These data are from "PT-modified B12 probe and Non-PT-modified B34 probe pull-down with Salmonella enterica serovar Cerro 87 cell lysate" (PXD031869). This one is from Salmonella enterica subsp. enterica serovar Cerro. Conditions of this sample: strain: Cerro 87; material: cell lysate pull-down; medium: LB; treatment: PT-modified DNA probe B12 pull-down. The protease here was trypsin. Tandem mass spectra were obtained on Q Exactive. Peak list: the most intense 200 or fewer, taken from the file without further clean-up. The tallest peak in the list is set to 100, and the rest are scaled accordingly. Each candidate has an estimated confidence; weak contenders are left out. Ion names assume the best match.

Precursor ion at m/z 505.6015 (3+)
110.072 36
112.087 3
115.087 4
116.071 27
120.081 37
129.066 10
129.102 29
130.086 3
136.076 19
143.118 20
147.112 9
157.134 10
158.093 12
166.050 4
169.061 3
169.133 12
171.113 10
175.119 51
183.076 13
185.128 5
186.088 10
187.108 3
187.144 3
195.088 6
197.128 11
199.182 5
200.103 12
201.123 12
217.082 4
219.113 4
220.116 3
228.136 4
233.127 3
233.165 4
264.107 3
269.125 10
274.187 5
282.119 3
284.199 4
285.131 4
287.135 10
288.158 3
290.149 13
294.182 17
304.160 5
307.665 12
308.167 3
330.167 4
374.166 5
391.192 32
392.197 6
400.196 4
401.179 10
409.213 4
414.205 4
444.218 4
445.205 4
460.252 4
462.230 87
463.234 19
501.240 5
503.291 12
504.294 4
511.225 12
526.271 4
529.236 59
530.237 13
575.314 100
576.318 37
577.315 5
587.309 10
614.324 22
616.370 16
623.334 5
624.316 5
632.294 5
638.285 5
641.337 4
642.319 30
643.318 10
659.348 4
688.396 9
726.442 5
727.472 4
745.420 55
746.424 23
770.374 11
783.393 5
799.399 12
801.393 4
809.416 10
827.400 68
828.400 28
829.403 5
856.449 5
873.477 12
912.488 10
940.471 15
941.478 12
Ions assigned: 175.12 y1, 304.16 y2, 391.19 y3, 462.23 y4, 575.31 y5, 288.16 y5^2+, 688.40 y6, 745.42 y7, 873.48 y8, 401.18 b3, 529.24 b4, 642.32 b5, 770.37 b6, 827.40 b7, 414.21 b7^2+, 158.09 y1-NH3, 287.14 y2-NH3, 374.17 y3-NH3, 444.22 y4-H2O, 445.21 y4-NH3, 856.45 y8-NH3, 269.13 b2-NH3, 511.23 b4-H2O, 624.32 b5-H2O, 501.24 a4, 614.32 a5, 799.40 a7, 143.12 internal GI-CO, 157.13 internal LA-CO, 171.11 internal GI, 185.13 internal LA, 186.09 internal QG, 217.08 internal SE, 284.20 internal GIL, 400.20 internal RDQ, 112.09 imm R-NH3, 392.20 y3 13C, 463.23 y4 13C, 530.24 b4 13C, 576.32 y5 13C, 643.32 b5 13C, 746.42 y7 13C, 828.40 b7 13C, 829.40 b7 13C2
Shortlist:
* ERDQLQGILASER 99%
PTMs: none
Theoretical neutral mass: 1513.7849 Da
Share of listed intensity explained: 64%
Neutral mass: 1513.783 Da